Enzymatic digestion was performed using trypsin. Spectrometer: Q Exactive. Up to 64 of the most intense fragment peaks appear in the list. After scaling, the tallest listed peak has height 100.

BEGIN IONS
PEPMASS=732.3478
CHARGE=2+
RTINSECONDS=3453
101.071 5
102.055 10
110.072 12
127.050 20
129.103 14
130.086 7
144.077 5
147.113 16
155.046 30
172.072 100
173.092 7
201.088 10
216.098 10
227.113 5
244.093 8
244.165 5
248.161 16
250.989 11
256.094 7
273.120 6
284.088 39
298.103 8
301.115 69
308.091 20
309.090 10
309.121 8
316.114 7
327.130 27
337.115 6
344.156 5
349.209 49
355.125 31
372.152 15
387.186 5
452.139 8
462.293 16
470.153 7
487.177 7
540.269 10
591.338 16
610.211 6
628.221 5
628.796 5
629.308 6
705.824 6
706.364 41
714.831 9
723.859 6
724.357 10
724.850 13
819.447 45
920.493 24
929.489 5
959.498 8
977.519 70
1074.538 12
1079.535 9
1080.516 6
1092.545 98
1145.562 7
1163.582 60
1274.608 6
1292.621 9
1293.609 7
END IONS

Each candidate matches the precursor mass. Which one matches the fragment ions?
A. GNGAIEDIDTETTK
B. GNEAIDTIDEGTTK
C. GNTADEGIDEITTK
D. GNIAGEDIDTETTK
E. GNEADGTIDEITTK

The answer is E.

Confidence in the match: confident
Fragment ions:
147.113	y1
248.161	y2
349.209	y3
462.293	y4
591.338	y5
706.364	y6
819.447	y7
920.493	y8
977.519	y9
1092.545	y10
1163.582	y11
1292.621	y12
172.072	b2
301.115	b3
372.152	b4
487.177	b5
129.103	y1-18
130.086	y1-17
959.498	y9-18
1074.538	y10-18
1145.562	y11-18
1274.608	y12-18
155.046	b2-17
284.088	b3-17
355.125	b4-17
470.153	b5-17
628.221	b7-17
144.077	a2
273.120	a3
344.156	a4
173.092	internal-EA-28
201.088	internal-EA
216.098	internal-NE-28
244.093	internal-NE
298.103	internal-EAD-18
316.114	internal-EAD
387.186	internal-DGTI
102.055	imm(E)